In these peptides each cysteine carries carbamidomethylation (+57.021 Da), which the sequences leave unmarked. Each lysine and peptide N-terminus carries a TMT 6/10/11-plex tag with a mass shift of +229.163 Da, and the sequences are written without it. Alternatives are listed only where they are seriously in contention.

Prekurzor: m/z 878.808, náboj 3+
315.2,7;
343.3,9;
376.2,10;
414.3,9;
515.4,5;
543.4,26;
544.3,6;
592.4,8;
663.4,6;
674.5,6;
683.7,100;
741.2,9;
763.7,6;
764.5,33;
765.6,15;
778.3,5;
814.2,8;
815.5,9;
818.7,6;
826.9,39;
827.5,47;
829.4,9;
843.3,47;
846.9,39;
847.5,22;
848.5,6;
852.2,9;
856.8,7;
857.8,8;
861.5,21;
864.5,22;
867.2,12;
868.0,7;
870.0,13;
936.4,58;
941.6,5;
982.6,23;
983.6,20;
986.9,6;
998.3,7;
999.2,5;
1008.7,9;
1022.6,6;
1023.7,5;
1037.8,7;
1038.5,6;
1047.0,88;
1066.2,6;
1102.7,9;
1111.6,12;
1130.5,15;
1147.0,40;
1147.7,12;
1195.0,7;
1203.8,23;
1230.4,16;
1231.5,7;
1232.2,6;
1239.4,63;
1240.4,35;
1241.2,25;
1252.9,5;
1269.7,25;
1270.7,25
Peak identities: 376.2 = y1, 592.4 = y3, 663.4 = y4, 764.5 = y5, 1008.7 = y7, 683.7 = y8²⁺, 826.9 = y11²⁺, 998.3 = y14²⁺, 1047.0 = y15²⁺, 1147.0 = y17²⁺, 343.3 = b1, 414.3 = b2, 543.4 = b3, 982.6 = b7, 1269.7 = b10, 814.2 = b11²⁺, 936.4 = b13²⁺, 1130.5 = b17²⁺, 861.5 = y6-H2O, 1037.8 = y15-H2O²⁺, 315.2 = a1, 515.4 = a3, 741.2 = y9²⁺ or y16³⁺, 544.3 = b3 13C, 765.6 = y5 13C, 1270.7 = b10 13C
Ranking:
#1 IAEPNLDTADKEDTASEK | 0.99
PTMs: only the fixed ones
Matched intensity: 52%
Bonds covered: 11 of 17
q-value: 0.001
Species: Homo sapiens
Precursor neutral mass: 2633.402 Da

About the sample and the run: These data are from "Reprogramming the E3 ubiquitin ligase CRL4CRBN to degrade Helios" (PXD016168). The biological material was derived from Homo sapiens. The sample: run type: fraction series; strain: Jurkat; material: cells; health: T-cell acute lymphoblastic leukemia cell line; time: 4 hours; tmt channels: vehicle (DMSO) x3, ALV1 1 µM, ALV2 1 µM; fraction: 10. Proteins were cut into peptides with trypsin. Which instrument and fragmentation? Orbitrap Fusion Lumos and CID. Expect fragment mass errors of up to 0.5 m/z.